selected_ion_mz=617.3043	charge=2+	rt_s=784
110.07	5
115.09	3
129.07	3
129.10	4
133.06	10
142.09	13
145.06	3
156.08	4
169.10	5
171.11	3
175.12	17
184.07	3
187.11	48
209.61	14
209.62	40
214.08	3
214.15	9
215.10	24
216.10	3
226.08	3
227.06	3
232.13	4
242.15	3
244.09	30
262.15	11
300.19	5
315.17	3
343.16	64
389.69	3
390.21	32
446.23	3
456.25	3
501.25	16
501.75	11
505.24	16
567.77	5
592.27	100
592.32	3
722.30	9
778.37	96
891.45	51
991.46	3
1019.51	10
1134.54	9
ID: VDQLK(cm)SDQSR
Posterior probability: 0.75
Runners-up: another sequence or form, 0.25
Annotation: y1 at 175.12; a2 at 187.11; QL-CO internal at 214.15; b2 at 215.10; QS internal at 216.10; QL internal at 242.15; DQ internal at 244.09; y2 at 262.15; LK(cm) internal at 300.19; a3 at 315.17; b3 at 343.16; y6²⁺ at 389.69; y3 at 390.21; y7²⁺ at 446.23; b4 at 456.25; y8-H2O²⁺ at 501.25; y8-NH3²⁺ at 501.75; y4 at 505.24; y9²⁺ at 567.77; y5 at 592.27; y6 at 778.37; y7 at 891.45; y8 at 1019.51; y9 at 1134.54

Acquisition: The study's record names Caenorhabditis elegans and Homo sapiens. Sample details: strain: HEK293; material: cells; genotype: HA::AdipoR2 stable expression; extract: anti-HA immunoprecipitate; method: Q Exactive HF, HCD. The protease here was trypsin. Fragmentation = HCD.